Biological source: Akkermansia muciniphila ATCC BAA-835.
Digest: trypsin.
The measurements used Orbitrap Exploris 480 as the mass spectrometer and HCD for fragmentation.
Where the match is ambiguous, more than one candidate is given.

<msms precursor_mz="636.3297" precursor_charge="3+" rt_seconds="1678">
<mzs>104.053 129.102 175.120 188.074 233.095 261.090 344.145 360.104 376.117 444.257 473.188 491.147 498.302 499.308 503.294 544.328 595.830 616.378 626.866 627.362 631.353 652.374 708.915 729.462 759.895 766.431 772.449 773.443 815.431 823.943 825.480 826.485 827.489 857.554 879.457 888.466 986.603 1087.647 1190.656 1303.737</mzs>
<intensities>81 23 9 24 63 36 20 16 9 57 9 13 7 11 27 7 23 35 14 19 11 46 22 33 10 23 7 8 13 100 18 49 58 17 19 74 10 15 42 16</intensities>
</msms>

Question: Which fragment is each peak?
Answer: y4+ 503.294; y5+ 616.378; y6+ 729.462; y7+ 857.554; y8+ 986.603; y9+ 1087.647; y9++ 544.328; y10+ 1190.656; y10++ 595.830; y11+ 1303.737; y11++ 652.374; y12++ 708.915; y13++ 766.431; y14++ 823.943; y15++ 888.466; b2+ 261.090; b3+ 376.117; b4+ 491.147; y1-H2O+ 129.102; y14-NH3++ 815.431; y15-H2O++ 879.457; a2+ 233.095; DDI internal 344.145; EDD internal 360.104; EDDI internal 473.188; imm(M) 104.053

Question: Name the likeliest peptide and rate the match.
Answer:
- MEDDIICTEKIIAERK 99%

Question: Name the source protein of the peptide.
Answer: PUR-alpha/beta/gamma DNA/RNA-binding (Amuc_2038, B2UP77), residues 1 to 16.

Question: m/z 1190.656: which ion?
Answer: The peak at m/z 1190.656 belongs to y10+, i.e. the last 10 residues (CTEKIIAERK), charge 1+.